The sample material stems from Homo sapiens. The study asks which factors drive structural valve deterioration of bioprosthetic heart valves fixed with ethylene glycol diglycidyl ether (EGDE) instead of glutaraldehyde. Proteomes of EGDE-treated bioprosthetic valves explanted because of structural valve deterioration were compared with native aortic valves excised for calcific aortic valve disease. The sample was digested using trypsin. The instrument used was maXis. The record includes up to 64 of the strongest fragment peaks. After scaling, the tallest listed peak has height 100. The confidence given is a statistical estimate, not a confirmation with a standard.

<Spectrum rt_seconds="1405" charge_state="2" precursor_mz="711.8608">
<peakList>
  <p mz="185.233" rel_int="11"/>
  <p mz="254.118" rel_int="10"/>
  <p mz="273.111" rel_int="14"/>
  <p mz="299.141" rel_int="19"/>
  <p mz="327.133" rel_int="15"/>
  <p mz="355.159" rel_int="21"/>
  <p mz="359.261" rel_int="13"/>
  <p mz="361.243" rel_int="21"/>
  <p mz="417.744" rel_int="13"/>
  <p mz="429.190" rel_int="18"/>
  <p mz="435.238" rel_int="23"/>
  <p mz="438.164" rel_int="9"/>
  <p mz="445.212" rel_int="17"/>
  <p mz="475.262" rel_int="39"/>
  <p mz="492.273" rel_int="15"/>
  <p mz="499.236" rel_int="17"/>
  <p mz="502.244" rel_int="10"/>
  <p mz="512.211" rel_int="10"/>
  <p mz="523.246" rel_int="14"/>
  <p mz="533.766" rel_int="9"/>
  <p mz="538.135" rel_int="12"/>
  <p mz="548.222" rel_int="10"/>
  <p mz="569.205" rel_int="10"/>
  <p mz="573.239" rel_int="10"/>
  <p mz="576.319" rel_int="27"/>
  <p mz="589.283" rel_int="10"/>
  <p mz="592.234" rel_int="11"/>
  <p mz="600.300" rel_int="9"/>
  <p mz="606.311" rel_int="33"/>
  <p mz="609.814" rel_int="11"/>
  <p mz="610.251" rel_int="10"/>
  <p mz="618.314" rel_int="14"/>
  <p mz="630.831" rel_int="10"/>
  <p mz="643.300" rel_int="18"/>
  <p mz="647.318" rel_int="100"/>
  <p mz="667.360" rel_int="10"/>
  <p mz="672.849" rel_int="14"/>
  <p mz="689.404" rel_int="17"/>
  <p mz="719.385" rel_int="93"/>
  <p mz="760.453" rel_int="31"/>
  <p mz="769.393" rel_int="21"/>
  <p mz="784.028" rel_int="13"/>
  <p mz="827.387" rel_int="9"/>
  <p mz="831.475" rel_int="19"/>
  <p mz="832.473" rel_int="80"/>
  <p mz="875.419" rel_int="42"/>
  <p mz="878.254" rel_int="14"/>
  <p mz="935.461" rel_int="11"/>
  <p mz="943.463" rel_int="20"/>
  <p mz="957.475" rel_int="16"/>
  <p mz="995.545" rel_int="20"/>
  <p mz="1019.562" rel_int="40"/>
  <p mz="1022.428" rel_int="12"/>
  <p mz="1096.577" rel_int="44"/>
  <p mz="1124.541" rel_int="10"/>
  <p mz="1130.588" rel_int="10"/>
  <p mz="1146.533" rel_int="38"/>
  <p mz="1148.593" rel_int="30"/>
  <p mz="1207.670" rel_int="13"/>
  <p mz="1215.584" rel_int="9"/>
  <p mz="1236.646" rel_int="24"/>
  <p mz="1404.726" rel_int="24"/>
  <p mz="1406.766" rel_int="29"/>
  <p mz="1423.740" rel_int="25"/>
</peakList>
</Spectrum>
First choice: YYTYLIMN(+0.98)KGR (45%)
Observed mass: 1421.707 Da
Assignments: 475.262 y4, 606.311 y5, 719.385 y6, 832.473 y7, 995.545 y8, 1096.577 y9, 327.133 b2, 589.283 y5-NH3, 573.239 b4-H2O, 299.141 a2